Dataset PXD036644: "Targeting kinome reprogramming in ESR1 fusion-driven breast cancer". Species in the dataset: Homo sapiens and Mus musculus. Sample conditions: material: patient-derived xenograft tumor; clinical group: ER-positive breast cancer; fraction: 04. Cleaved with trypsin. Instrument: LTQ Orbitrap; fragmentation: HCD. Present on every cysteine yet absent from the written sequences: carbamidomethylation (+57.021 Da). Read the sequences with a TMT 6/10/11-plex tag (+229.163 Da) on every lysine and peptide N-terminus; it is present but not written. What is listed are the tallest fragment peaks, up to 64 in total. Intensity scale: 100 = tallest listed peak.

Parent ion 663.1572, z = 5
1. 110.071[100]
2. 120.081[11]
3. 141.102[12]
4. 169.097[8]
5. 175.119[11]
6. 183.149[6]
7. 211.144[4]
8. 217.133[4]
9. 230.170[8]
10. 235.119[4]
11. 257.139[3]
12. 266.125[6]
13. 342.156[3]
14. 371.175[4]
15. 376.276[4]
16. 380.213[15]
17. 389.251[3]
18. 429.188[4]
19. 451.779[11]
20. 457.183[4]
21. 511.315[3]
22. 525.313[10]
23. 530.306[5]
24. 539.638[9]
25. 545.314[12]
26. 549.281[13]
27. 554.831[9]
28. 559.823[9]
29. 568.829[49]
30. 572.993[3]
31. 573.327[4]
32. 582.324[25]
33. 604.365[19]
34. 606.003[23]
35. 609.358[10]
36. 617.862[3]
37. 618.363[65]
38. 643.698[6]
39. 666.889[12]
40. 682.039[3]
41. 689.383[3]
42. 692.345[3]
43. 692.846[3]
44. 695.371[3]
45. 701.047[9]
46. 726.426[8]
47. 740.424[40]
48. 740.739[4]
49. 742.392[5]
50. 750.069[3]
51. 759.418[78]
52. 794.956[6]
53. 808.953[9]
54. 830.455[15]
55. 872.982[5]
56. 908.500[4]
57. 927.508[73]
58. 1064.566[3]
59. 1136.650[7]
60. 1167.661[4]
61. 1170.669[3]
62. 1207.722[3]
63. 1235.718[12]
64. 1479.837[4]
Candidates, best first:
  KWEFSVPFHQALN[+0.9840]GFHPAPLCTIR (0.80)
  KWEFSVPFHQALNGFHPAPLCTIR isolated at M+1 (0.10)
A deamidated peptide is hard to tell from a heavier isotope of the unmodified one.
Source protein: Damage-control phosphatase ARMT1 (ARMT1, Q9H993)
Fragment annotation under the best match: 110.071 (imm. H); 120.081 (imm. F); 141.102 (internal PA-CO); 169.097 (internal PA); 175.119 (y1); 183.149 (internal PL-CO); 211.144 (internal PL); 230.170 (tag ion); 235.119 (internal HP); 266.125 (internal HQ); 342.156 (internal GFH); 371.175 (internal PLC); 380.213 (y6²⁺); 389.251 (y3); 451.779 (b3²⁺); 457.183 (internal N[+0.9840]GFH); 525.313 (b4²⁺); 539.638 (b9³⁺); 549.281 (y4); 559.823 (b5-H2O²⁺); 568.829 (b5²⁺); 582.324 (b10³⁺); 606.003 (b11³⁺); 609.358 (b6-H2O²⁺); 618.363 (b6²⁺); 643.698 (b12³⁺); 666.889 (b7²⁺); 682.039 (b13³⁺); 692.345 (y12²⁺); 692.846 (y12²⁺ M+1); 701.047 (b14³⁺); 740.424 (b8²⁺); 742.392 (y6-NH3); 750.069 (b15³⁺); 759.418 (y6); 808.953 (b9²⁺); 830.455 (y7); 872.982 (b10²⁺); 908.500 (b11²⁺); 927.508 (y8); 1064.566 (y9); 1136.650 (b5); 1207.722 (a6); 1235.718 (b6); 1479.837 (b8)